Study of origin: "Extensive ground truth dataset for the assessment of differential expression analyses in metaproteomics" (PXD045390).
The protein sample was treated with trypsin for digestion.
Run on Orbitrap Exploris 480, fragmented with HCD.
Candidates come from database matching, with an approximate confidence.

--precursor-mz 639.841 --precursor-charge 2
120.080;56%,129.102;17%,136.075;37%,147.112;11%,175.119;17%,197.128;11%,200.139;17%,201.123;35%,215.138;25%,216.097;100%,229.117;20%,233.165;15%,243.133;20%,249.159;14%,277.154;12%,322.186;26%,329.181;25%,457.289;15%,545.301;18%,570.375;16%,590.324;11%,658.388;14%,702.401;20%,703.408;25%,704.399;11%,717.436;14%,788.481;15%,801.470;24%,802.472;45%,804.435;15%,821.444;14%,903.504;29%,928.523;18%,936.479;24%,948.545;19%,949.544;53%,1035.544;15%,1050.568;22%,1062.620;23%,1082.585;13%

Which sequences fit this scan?
#1 DLFDAFLGKPR	high, 90%

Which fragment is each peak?
175.12: y1 +R
457.29: y4 +GKP
570.38: y5 +L
717.44: y6 +F
788.48: y7 +A
903.50: y8 +D
1050.57: y9 +F
229.12: b2 +DL
201.12: a2
120.08: immonium F
Looks chimeric with: TNLFVIEELAK, 2+, precursor 638.86. Ions: y1 147.11, b2 216.10, b3 329.18, y6 702.40, y7 801.47, y8 948.55